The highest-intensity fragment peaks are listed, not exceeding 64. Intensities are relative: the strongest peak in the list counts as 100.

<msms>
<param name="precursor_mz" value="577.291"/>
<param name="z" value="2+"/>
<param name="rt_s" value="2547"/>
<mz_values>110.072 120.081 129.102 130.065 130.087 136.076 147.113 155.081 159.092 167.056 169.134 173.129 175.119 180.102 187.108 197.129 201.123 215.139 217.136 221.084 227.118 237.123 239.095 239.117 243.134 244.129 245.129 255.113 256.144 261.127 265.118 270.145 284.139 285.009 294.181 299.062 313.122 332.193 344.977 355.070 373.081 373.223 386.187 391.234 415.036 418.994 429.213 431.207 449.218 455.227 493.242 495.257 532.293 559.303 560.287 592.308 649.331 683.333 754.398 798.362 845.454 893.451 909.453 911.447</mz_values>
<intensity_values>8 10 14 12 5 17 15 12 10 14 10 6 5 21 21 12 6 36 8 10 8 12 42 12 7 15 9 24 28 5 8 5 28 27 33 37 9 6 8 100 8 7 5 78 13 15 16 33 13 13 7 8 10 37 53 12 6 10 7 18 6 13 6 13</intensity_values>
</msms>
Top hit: EILDTSYGQK
Confidence in the match: probable
Modifications: none; Intensity explained: 14%; Bond coverage: 6 of 9; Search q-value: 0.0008; Neutral mass: 1152.567 Da
Peak assignments: {"y1-18": 129.102, "y1-17": 130.087, "imm(Y)": 136.076, "y1": 147.113, "a2": 215.139, "b2": 243.134, "y3": 332.193, "y4": 495.257, "y6": 683.333, "y7": 798.362, "y8": 911.447}

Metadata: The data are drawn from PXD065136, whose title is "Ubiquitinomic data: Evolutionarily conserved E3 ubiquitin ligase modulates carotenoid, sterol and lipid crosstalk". Biological source: Phaffia rhodozyma. The sample: strain: CBS 6938; genotype: wild type; material: cells; time: 12 h culture; extract: K-ε-GG ubiquitin remnant peptide enrichment. Protein cleavage by trypsin. Setup: Q Exactive HF-X, HCD.